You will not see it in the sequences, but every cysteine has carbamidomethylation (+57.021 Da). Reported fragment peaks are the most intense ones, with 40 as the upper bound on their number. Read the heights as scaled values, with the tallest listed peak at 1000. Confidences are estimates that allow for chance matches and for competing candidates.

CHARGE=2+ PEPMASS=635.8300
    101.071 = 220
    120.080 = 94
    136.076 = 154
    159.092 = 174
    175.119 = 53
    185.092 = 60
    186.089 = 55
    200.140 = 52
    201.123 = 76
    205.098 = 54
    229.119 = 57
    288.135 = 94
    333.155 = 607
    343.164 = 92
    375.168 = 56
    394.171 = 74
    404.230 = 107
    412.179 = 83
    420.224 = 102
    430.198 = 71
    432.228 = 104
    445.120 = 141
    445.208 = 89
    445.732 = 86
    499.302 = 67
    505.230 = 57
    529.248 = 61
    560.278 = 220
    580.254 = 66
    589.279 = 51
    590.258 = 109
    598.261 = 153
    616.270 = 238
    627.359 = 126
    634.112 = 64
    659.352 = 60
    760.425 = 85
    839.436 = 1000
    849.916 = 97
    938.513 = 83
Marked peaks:
175.119	y1
499.302	y5
627.359	y6
839.436	y8
420.224	y8++
938.513	y9
205.098	b2
333.155	b3
432.228	b4
404.230	a4
186.089	int GQ
101.071	Imm-Q
120.080	Imm-F
Top hit: FGQVPDQPGGLR (secure)
Molecular formula: C56H87N17O17; Theoretical neutral mass: 1269.6466 Da; Precursor error: -0.9 ppm; Bond coverage: 6 of 11; Residues the ladder does not order: F1-G2, P5-D6, P8-L11

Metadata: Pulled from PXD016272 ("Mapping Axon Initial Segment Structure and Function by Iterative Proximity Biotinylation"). Source organism: Rattus norvegicus. Digestion of the proteins employed trypsin. Fragmented using HCD.